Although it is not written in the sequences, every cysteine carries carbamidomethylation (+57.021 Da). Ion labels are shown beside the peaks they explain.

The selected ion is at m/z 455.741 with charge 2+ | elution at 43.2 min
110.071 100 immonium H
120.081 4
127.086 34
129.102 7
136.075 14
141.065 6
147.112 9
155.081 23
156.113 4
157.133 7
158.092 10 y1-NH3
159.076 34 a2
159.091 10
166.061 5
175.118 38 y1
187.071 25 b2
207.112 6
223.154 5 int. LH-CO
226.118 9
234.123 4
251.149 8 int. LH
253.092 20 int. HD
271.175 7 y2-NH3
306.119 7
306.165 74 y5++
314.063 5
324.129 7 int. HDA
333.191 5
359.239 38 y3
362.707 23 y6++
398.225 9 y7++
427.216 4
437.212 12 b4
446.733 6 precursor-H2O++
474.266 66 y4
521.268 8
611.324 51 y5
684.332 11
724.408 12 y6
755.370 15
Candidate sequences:
1. DALHDALR	0.99
PTMs: none
Explained intensity: 73%
Bond coverage: 6 of 7
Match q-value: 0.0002
Stretches of unproven order: A6-L7
Likely co-fragmented peptide: GPAYTSWK, 2+, precursor 455.23. Ions: y1 147.112, b2 155.081, b3 226.118, y2 333.191, y4 521.268, y5 684.332, y6 755.370

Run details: Sample from Brugia malayi. Proteolysis was carried out with trypsin. Note that the data were acquired on Q Exactive with HCD fragmentation.